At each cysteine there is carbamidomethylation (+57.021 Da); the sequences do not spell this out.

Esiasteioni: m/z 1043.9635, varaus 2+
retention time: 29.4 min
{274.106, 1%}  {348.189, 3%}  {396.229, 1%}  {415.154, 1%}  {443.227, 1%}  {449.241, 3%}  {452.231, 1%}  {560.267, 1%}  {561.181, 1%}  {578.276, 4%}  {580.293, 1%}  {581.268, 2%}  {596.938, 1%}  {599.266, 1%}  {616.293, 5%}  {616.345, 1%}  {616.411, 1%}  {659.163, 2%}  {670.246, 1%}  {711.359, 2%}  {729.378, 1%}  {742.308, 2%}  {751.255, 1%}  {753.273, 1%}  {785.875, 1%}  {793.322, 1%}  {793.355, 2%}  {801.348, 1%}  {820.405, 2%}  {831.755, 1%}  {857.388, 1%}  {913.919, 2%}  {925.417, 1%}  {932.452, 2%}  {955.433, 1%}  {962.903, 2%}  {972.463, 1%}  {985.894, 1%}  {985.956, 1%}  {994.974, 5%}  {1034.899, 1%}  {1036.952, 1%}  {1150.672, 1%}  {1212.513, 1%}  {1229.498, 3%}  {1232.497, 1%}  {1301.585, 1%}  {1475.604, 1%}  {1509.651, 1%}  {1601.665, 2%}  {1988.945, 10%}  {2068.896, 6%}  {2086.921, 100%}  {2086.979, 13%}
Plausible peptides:
1. TSDALQLENS[Phospho]QEIETSNK: fairly confident
Modifications: phosphorylation on S10
Molecular formula: C81H136N23O39P
Monoisotopic mass: 2085.9103 Da
Share of listed intensity explained: 63%
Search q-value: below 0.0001
From protein: Little elongation complex subunit 2 (ICE2, Q659A1)
Residues: 510-527
Observed mass: 2085.912 Da
Fragment assignments:
- y3, 348.189
- y4, 449.241
- y5-H2O, 560.267
- y5, 578.276
- b6-NH3, 599.266
- b6, 616.293
- b7-H2O, 711.359
- b7, 729.378
- y7, 820.405
- b9-NH3, 955.433
- b9, 972.463
- parent-H3PO4 2+, 994.974
- y10, 1229.498
- b13, 1509.651
- parent, 2086.921

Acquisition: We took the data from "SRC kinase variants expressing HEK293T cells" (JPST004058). Taxon: Homo sapiens. Sample details: strain: HEK293T; material: cell lysate; extract: TiO2 phosphopeptide enrichment. Digest: trypsin.